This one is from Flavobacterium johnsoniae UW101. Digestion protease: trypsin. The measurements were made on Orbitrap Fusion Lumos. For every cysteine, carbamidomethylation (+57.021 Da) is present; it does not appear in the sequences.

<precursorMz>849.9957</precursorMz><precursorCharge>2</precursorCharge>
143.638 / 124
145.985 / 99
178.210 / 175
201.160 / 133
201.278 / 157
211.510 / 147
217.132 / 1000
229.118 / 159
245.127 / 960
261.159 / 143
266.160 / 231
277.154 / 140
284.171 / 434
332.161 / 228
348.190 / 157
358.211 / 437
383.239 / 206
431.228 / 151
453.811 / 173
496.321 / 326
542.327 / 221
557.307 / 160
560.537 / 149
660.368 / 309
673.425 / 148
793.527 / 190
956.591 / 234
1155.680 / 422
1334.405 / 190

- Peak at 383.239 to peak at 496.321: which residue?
  The residue mass of leucine or isoleucine (L/I) is 113.084, which matches the gap of 113.082.

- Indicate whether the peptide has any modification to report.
  The answer is no.

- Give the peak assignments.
  y(2) +HK 284.171
y(3) +V 383.239
y(4) +I 496.321
y(7) +LAI 793.527
y(8) +Y 956.591
y(10) +AQ 1155.680
b(4) 431.228
y(2)-H2O 266.160
internal SPF 332.161
internal YLA 348.190
internal PFI 358.211
internal PFIAQ 557.307

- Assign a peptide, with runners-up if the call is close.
  VSPFIAQYLAIIVHK
Confidence: 99%

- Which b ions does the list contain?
  b4.

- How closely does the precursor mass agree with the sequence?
  The error is -5.9 ppm relative to the theoretical m/z of 850.0007.

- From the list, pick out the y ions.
  y2, y3, y4, y7, y8 and y10.

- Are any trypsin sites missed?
  Zero.